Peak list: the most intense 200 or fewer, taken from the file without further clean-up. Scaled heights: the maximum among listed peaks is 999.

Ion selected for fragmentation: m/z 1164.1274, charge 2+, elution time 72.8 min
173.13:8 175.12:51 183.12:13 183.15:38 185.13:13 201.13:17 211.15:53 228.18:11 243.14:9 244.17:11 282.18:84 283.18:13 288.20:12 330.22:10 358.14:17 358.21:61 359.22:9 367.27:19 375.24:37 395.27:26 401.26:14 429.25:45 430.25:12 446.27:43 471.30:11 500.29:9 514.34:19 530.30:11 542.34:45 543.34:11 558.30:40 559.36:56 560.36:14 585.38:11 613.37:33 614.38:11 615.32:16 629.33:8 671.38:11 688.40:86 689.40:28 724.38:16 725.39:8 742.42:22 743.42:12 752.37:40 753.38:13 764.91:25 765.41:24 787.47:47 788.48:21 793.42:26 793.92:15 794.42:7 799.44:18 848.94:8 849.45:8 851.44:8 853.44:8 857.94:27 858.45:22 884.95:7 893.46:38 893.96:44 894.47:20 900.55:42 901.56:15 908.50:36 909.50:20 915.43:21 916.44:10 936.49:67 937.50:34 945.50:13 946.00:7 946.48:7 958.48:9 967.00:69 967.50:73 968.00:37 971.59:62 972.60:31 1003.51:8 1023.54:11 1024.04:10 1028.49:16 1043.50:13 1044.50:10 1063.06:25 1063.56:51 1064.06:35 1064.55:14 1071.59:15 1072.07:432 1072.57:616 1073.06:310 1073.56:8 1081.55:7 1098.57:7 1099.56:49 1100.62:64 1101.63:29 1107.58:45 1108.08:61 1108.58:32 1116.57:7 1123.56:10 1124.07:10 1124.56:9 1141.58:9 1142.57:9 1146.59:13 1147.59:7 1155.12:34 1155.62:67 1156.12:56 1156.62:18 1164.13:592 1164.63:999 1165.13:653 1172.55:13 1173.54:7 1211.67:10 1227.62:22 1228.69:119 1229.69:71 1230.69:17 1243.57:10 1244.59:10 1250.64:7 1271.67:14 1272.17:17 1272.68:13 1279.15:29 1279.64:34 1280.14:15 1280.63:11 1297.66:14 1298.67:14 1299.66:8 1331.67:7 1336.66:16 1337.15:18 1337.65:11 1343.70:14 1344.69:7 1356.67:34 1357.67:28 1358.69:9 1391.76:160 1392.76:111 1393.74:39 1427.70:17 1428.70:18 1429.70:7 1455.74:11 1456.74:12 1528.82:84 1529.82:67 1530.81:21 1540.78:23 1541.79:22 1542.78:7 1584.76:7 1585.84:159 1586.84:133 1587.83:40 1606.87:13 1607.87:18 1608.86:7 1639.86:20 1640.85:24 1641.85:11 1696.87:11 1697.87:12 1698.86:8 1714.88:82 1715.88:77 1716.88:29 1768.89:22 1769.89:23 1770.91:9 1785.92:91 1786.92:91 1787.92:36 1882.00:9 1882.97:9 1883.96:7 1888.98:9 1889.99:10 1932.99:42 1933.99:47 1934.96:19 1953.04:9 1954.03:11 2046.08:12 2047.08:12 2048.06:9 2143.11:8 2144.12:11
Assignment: LAPLFAEGHYQEALVELASLR, probability 99%
Formula: C107H167N27O31
Share of listed intensity explained: 91%
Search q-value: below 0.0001
Taxon: Photorhabdus laumondii
Neutral mass: 2326.240 Da
Stretches of unproven order: none
Explained peaks: 175.12 [y1], 288.20 [y2], 375.24 [y3], 446.27 [y4], 559.36 [y5], 688.40 [y6], 787.47 [y7], 900.55 [y8], 971.59 [y9], 1100.62 [y10], 1228.69 [y11], 1391.76 [y12], 1528.82 [y13], 764.91 [y13(2+)], 1585.84 [y14], 793.42 [y14(2+)], 1714.88 [y15], 857.94 [y15(2+)], 1785.92 [y16], 893.46 [y16(2+)], 1932.99 [y17], 967.00 [y17(2+)], 2046.08 [y18], 1023.54 [y18(2+)], 2143.11 [y19], 1072.07 [y19(2+)], 1107.58 [y20(2+)], 185.13 [b2], 282.18 [b3], 395.27 [b4], 542.34 [b5], 613.37 [b6], 742.42 [b7], 799.44 [b8], 936.49 [b9], 1099.56 [b10], 1227.62 [b11], 1356.67 [b12], 1427.70 [b13], 1540.78 [b14], 1639.86 [b15], 1768.89 [b16], 884.95 [b16(2+)], 1882.00 [b17], 1953.04 [b18], 358.21 [y3-NH3], 429.25 [y4-NH3], 671.38 [y6-NH3], 1211.67 [y11-NH3], 1696.87 [y15-H2O], 848.94 [y15-H2O(2+)], 958.48 [y17-NH3(2+)], 1063.06 [y19-H2O(2+)], 1063.56 [y19-NH3(2+)], 1098.57 [y20-H2O(2+)], 1081.55 [b10-H2O], 367.27 [a4], 514.34 [a5], 585.38 [a6], 908.50 [a9], 1155.12 [precursor-H2O(2+)], 1155.62 [precursor-NH3(2+)], 1164.13 [precursor(2+)], 173.13 [SL-CO internal], 183.12 [SL-H2O internal], 183.15 [PL-CO internal], 201.13 [SL internal], 211.15 [PL internal], 243.14 [EL internal], 558.30 [PLFAE internal], 615.32 [PLFAEG internal], 283.18 [b3 iso1], 359.22 [y3-NH3 iso1], 430.25 [y4-NH3 iso1], 543.34 [b5 iso1], 560.36 [y5 iso1], 614.38 [b6 iso1], 689.40 [y6 iso1], 743.42 [b7 iso1], 765.41 [y13(2+) iso1], 788.48 [y7 iso1], 793.92 [y14(2+) iso1], 794.42 [y14(2+) iso2], 849.45 [y15-H2O(2+) iso1], 858.45 [y15(2+) iso1], 893.96 [y16(2+) iso1], 894.47 [y16(2+) iso2], 901.56 [y8 iso1], 909.50 [a9 iso1], 937.50 [b9 iso1], 967.50 [y17(2+) iso1], 968.00 [y17(2+) iso2], 972.60 [y9 iso1], 1024.04 [y18(2+) iso1], 1064.06 [y19-NH3(2+) iso1], 1064.55 [y19-NH3(2+) iso2], 1072.57 [y19(2+) iso1], 1073.06 [y19(2+) iso2], 1073.56 [y19(2+) iso3], 1101.63 [y10 iso1], 1108.08 [y20(2+) iso1], 1108.58 [y20(2+) iso2], 1156.12 [precursor-NH3(2+) iso1], 1156.62 [precursor-NH3(2+) iso2], 1164.63 [precursor(2+) iso1], 1165.13 [precursor(2+) iso2], 1229.69 [y11 iso1], 1230.69 [y11 iso2], 1357.67 [b12 iso1], 1358.69 [b12 iso2], 1392.76 [y12 iso1], 1393.74 [y12 iso2], 1428.70 [b13 iso1], 1429.70 [b13 iso2], 1529.82 [y13 iso1], 1530.81 [y13 iso2], 1541.79 [b14 iso1], 1542.78 [b14 iso2], 1586.84 [y14 iso1], 1587.83 [y14 iso2], 1640.85 [b15 iso1], 1641.85 [b15 iso2], 1697.87 [y15-H2O iso1], 1698.86 [y15-H2O iso2], 1715.88 [y15 iso1], 1716.88 [y15 iso2], 1769.89 [b16 iso1], 1770.91 [b16 iso2], 1786.92 [y16 iso1], 1787.92 [y16 iso2], 1882.97 [b17 iso1], 1883.96 [b17 iso2], 1933.99 [y17 iso1], 1934.96 [y17 iso2], 1954.03 [b18 iso1], 2047.08 [y18 iso1], 2048.06 [y18 iso2], 2144.12 [y19 iso1]

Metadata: Origin (species): Photorhabdus laumondii. The protease here was trypsin. Data acquired on Q Exactive.